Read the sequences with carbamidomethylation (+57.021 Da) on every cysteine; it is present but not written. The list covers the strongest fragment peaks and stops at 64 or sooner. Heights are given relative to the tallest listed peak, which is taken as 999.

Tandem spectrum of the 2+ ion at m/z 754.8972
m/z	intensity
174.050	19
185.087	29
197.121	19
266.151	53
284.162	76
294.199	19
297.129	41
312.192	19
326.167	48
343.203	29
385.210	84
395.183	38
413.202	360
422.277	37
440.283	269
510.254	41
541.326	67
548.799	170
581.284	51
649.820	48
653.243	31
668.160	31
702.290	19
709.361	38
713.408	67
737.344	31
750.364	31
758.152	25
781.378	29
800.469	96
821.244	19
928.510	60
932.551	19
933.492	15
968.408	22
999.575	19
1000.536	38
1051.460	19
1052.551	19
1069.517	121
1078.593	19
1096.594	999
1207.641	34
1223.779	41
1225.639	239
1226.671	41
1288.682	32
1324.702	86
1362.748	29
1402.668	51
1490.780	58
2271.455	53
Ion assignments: [(440.28, "y(4)"), (541.33, "y(5) +T"), (713.41, "y(7) +TA"), (800.47, "y(8) +S"), (928.51, "y(9) +Q"), (1096.59, "y(11) +PA"), (548.80, "y(11) 2+"), (1225.64, "y(12) +E"), (1324.70, "y(13) +V"), (185.09, "b(2) +SP"), (284.16, "b(3) +V"), (413.20, "b(4) +E"), (510.25, "b(5) +P"), (581.28, "b(6) +A"), (709.36, "b(7) +Q"), (1069.52, "b(11)"), (422.28, "y(4)-H2O"), (1078.59, "y(11)-H2O"), (1207.64, "y(12)-H2O"), (266.15, "b(3)-H2O"), (395.18, "b(4)-H2O"), (385.21, "a(4)"), (326.17, "internal-PVE")]
What it could be: {"SPVEPAQSTATPPVK": "99%"}
Molecular formula: C66H109N17O23
Calculated mass: 1507.7882 Da
Bond coverage: 9 of 14
From protein: Outer membrane lipoprotein RcsF (rcsF, A0A927HN91)
Residues: 22-36
Species: Klebsiella pneumoniae
Precursor neutral mass: 1507.780 Da
Order not shown by the fragments: S1-P2, T9-A10, P12-K15

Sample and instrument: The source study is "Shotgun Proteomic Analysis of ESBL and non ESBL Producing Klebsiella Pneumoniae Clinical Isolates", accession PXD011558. Sample origin: Klebsiella pneumoniae subsp. pneumoniae KP5-1. Proteins were digested with trypsin. Recorded on TripleTOF 5600.